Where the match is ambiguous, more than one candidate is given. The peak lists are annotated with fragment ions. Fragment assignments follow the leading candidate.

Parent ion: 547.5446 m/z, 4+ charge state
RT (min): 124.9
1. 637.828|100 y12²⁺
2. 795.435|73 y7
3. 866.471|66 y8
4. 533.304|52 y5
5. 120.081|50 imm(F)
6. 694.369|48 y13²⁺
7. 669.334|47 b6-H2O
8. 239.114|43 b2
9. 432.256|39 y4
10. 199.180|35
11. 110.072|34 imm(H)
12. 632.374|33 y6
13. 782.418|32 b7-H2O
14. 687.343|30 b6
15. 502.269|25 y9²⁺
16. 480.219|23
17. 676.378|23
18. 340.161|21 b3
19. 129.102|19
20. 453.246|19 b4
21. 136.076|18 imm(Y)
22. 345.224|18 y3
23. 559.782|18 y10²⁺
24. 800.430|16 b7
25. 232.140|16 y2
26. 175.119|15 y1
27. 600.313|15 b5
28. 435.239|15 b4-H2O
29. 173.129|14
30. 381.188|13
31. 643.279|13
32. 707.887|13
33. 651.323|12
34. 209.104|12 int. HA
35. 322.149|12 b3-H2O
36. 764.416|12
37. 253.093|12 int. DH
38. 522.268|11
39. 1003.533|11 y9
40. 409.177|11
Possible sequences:
#1 THTIFSLLGVDHAYVTSIGR	firm
Calculated mass: 2186.1484 Da
Intensity explained: 82%
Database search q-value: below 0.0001
Observed mass: 2186.149 Da

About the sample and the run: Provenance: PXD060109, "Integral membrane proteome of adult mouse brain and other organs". Sample organism: Mus musculus. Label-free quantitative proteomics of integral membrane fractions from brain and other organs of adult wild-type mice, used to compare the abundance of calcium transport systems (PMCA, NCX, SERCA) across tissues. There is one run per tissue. Sample conditions: genotype: wild type; material: intestine; extract: integral membrane fraction (carbonate-extracted); time: adult. The protease used was trypsin.